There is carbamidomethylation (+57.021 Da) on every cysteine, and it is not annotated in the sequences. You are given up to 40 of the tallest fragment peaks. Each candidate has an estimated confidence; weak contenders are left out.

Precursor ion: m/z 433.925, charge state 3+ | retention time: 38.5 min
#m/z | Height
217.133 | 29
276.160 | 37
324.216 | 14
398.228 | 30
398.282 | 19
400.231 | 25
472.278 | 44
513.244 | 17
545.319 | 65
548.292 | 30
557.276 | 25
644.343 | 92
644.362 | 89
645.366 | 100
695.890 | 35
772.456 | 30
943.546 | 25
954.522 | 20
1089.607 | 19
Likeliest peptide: LPFGLKPFGAPR
Posterior probability: 0.90
Modifications: none; Formula: C64H98N16O13; Matched intensity: 31%; Bonds covered: 4 of 11; From protein: Sphingosine kinase/diacylglycerol kinase-related protein (CCNA_01218, A0A0H3C600); Position in protein: 242-253; Species: Caulobacter vibrioides; Residues the ladder does not order: L1-P2, F3-L5, P7-F8, G9-R12
Ions assigned: 644.343 [y6] | 545.319 [y10++] | 772.456 [y7] | 400.231 [y4] | 1089.607 [y10]

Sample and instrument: This one is from Caulobacter vibrioides NA1000. Sample conditions: strain: NA1000; material: whole cells. The protease used was trypsin. The mass spectrometer was timsTOF Pro.